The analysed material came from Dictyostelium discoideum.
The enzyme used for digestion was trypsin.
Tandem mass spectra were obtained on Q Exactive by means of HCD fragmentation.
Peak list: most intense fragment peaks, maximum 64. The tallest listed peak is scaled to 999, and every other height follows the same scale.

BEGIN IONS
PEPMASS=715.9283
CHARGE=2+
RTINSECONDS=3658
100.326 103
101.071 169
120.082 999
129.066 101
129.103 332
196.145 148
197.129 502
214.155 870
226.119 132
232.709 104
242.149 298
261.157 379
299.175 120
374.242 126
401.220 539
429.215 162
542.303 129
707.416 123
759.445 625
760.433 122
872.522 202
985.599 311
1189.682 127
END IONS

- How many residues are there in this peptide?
  13 residues.

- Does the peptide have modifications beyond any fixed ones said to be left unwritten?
  Nope.

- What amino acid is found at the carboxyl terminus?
  Lysine (K)

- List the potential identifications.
  #1 QIGFLLGQSLINK	firm

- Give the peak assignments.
  120.08 is immonium F, 214.16 is a2+, 759.45 is y7+, 261.16 is y2+, 129.10 is y1-H2O+, 985.60 is y9+, 242.15 is b2+, 872.52 is y8+, 101.07 is a1+, 429.22 is b4-NH3+, 542.30 is b5-NH3+, 1189.68 is y11+, 374.24 is y3+, 707.42 is precursor-NH3++, 299.18 is b3+

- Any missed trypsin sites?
  Zero.